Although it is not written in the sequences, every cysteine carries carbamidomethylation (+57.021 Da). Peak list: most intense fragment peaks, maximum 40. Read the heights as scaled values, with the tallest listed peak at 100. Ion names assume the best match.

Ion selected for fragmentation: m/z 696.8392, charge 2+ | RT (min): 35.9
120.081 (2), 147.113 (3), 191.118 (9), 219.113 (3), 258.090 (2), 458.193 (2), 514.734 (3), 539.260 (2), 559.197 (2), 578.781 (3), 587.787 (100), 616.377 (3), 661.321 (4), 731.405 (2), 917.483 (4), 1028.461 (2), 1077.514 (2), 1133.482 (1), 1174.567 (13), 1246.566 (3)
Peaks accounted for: {"Imm-F": 120.081, "y1": 147.113, "a2": 191.118, "b2": 219.113, "int. PC": 258.090, "y8++": 539.260, "int. PCWD": 559.197, "y9-H2O++": 578.781, "y9++": 587.787, "y5": 616.377, "y10++": 661.321, "y6": 731.405, "y7": 917.483, "y8": 1077.514, "b9": 1133.482, "y9": 1174.567, "b10": 1246.566}
Proposed peptide: AFPCWDERAIK 0.99
Modified residues: only the fixed ones; Error: -1.3 ppm; Explained intensity: 96%; Bond coverage: 8 of 10; Order not shown by the fragments: E7-A9

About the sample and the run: The peptide ions were fragmented by HCD. These are synthetic peptides, not a digest.